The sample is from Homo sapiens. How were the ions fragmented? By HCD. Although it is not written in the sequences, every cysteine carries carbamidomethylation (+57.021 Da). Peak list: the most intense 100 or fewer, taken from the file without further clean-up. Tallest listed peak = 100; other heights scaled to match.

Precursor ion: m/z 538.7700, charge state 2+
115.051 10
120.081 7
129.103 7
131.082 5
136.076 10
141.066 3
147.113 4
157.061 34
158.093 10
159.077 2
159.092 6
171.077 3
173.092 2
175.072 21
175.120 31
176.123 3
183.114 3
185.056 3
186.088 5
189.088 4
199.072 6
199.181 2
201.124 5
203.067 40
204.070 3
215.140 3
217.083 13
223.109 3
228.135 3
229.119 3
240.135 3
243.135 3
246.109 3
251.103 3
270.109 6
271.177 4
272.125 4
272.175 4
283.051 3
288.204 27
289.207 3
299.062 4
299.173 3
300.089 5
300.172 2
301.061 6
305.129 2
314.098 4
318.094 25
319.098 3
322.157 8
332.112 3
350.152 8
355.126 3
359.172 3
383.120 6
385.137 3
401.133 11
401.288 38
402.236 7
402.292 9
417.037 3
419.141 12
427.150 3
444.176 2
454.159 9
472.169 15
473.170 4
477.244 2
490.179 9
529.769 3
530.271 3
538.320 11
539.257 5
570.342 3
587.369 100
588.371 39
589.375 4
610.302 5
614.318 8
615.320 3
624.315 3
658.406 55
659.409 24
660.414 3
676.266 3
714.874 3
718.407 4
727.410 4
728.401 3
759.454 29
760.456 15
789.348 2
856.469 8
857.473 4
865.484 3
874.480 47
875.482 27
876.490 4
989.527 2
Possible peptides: {"SDDTAWIIR": "90%"}
Mods: none
Formula: C47H73N13O16
Error: -4.1 ppm
Bond coverage: 7 of 8
From protein: Tectonin beta-propeller repeat-containing protein 2 (TECPR2, O15040)
Species: Homo sapiens
Order taken from the database: S1-D2
Fragment assignments:
158.093 → y_1-NH3
159.092 → imm. W
173.092 → TA internal
175.072 → a_2
175.120 → y_1
176.123 → y_1 iso1
185.056 → b_2-H2O
189.088 → DT-CO internal
199.072 → DT-H2O internal
203.067 → b_2
204.070 → b_2 iso1
217.083 → DT internal
271.177 → y_2-NH3
272.175 → WI-CO internal
288.204 → y_2
289.207 → y_2 iso1
300.172 → WI internal
314.098 → DDT-H2O internal
318.094 → b_3
319.098 → b_3 iso1
332.112 → DDT internal
359.172 → TAW internal
401.133 → b_4-H2O
401.288 → y_3
402.292 → y_3 iso1
419.141 → b_4
472.169 → b_5-H2O
473.170 → b_5-H2O iso1
490.179 → b_5
529.769 → precursor-H2O 2+
530.271 → precursor-H2O 2+ iso1
570.342 → y_4-NH3
587.369 → y_4
588.371 → y_4 iso1
589.375 → y_4 iso2
658.406 → y_5
659.409 → y_5 iso1
660.414 → y_5 iso2
676.266 → b_6
759.454 → y_6
760.456 → y_6 iso1
789.348 → b_7
856.469 → y_7-H2O
857.473 → y_7-H2O iso1
874.480 → y_7
875.482 → y_7 iso1
876.490 → y_7 iso2